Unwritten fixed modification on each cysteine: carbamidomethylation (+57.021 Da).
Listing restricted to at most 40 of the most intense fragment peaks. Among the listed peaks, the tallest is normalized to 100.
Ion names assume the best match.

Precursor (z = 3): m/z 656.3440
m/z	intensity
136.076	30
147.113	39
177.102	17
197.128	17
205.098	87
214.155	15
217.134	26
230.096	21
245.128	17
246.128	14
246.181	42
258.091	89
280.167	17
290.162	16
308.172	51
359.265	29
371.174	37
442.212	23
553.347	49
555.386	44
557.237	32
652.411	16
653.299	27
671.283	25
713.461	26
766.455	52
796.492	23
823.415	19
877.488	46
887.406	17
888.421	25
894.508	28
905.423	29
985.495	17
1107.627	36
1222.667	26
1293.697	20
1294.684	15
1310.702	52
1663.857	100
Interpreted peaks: 147.11 is y1, 177.10 is a2, 197.13 is VP internal, 205.10 is b2, 230.10 is PC-CO internal, 246.18 is y2, 258.09 is PC internal, 308.17 is GHI internal, 359.27 is y3, 371.17 is PCI internal, 442.21 is PCIA internal, 553.35 is y5, 557.24 is PCIAD internal, 652.41 is y6, 766.46 is y7, 823.42 is y16-H2O++, 877.49 is y8-NH3, 894.51 is y8, 1107.63 is y11, 1222.67 is y12, 1293.70 is y13, 1663.86 is y16
Interpretation: FGVPCIADGGVQNVGHIVK (0.99)
Precursor error: +0.4 ppm | Bonds covered: 12 of 18 | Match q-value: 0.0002 | Species: Verticillium dahliae | Neutral mass: 1966.010 Da

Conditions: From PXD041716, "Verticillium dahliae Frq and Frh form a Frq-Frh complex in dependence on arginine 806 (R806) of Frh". organism=Verticillium dahliae JR2. Recorded for this sample: strain: JR2; material: mycelium; medium: simulated xylem medium; time: 2 days; extract: GFP pull-down eluate. Digestion was done with trypsin. Instrument | Q Exactive HF. The software merged each recognised isotope cluster into one peak at charge 1.